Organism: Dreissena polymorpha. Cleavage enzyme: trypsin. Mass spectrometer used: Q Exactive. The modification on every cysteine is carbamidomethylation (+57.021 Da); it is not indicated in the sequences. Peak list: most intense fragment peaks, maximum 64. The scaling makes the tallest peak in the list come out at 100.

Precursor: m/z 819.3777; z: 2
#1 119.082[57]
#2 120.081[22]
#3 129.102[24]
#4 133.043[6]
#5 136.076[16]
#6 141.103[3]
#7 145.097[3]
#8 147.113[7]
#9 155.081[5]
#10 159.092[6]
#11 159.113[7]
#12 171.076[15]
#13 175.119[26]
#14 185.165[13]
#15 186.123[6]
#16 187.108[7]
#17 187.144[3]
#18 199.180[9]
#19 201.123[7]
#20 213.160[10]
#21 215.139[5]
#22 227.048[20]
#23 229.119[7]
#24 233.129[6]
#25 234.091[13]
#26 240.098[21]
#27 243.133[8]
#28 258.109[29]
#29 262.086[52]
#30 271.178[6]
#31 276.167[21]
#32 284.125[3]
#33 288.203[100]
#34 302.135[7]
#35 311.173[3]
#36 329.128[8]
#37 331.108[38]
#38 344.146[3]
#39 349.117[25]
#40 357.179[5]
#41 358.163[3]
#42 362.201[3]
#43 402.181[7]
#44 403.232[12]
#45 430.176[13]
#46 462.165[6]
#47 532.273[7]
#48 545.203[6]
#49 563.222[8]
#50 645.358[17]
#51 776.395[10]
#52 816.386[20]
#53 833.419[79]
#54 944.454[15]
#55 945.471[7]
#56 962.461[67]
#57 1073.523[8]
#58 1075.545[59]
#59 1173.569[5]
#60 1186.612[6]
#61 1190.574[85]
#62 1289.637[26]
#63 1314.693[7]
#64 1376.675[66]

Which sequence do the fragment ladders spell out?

The neutral mass calculated from the precursor m/z 819.3777 and charge 2+ is 1636.741 Da.

y ions in order from the C-terminus, measured from water plus a proton (19.018):
y1 175.119: +156.101 = R
y2 288.203: +113.084 = L/I
y3 403.232: +115.029 = D
y4 532.273: +129.041 = E
y5 645.358: +113.085 = L/I
y6 776.395: +131.037 = M
y7 833.419: +57.024 = G
y8 962.461: +129.042 = E
y9 1075.545: +113.084 = L/I
y10 1190.574: +115.029 = D
y11 1289.637: +99.063 = V
y12 1376.675: +87.038 = S
The gap from the last y ion to the whole peptide (MH+) is 261.07, which corresponds to a mass that would fit C(+57.02) + T, or M(+15.99) + N

b ions: N-terminus first, starting mass one proton (1.007):
b2 262.086: +261.079 = a mass that would fit C(+57.02) + T, or M(+15.99) + N
b3 349.117: +87.031 = S

These singly charged ions give only part of the sequence: (261.079 Da)SVDLEGMLEDLR. I and L are not distinguished.

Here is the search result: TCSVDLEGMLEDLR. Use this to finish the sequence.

TC[Carbamidomethyl] accounts for the 261.079 gap (calc. 261.078).
The whole peptide comes to 1636.744 Da, against 1636.741 measured.

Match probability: 99%
Fragment ions:
  133.043 immonium C(cam)
  159.113 internal SV-CO
  175.119 y1
  187.108 internal SV
  201.123 internal DL-CO
  215.139 internal LE-CO
  229.119 internal DL
  234.091 a2
  243.133 internal LE
  262.086 b2
  271.178 y2-NH3
  284.125 internal SVD-H2O
  288.203 y2
  302.135 internal SVD
  331.108 b3-H2O
  349.117 b3
  358.163 internal DLE
  403.232 y3
  430.176 b4-H2O
  462.165 internal CSVD
  532.273 y4
  545.203 b5-H2O
  645.358 y5
  776.395 y6
  816.386 y7-NH3
  833.419 y7
  944.454 y8-H2O
  962.461 y8
  1075.545 y9
  1190.574 y10
  1289.637 y11
  1376.675 y12